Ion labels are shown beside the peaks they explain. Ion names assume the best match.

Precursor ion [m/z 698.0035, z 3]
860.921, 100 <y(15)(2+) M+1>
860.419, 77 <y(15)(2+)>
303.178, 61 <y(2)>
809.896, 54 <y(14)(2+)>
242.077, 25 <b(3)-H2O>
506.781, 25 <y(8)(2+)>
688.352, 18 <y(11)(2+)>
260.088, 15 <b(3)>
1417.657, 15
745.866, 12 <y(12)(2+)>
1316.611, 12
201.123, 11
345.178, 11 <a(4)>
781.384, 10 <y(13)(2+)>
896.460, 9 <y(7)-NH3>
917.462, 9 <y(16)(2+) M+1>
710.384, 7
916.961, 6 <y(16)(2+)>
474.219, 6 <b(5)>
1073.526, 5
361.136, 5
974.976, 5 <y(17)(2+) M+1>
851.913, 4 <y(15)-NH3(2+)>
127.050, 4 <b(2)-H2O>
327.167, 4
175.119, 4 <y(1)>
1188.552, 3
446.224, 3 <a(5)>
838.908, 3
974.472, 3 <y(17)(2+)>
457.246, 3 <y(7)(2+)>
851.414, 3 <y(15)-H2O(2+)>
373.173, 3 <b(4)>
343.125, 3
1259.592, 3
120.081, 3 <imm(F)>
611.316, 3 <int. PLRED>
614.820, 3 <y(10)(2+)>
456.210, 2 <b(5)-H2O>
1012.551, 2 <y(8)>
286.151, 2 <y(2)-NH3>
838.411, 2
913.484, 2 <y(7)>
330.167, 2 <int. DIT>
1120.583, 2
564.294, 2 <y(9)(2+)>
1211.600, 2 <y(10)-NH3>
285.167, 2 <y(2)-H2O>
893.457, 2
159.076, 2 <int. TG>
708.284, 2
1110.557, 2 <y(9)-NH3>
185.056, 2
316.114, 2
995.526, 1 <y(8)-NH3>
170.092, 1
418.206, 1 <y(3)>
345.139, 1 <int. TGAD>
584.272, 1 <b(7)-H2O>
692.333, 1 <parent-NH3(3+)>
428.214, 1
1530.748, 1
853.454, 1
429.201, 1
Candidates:
1. GSDITGADFTDVPLREDQR: secure
Modified residues: none
Molecular formula: C87H138N26O34
Intensity explained: 85%
Backbone bonds with an ion: 14 of 18
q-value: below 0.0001
Observed mass: 2090.989 Da

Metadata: Species of origin: Lathyrus oleraceus. For digestion, trypsin was used. Instrument used: Orbitrap Eclipse.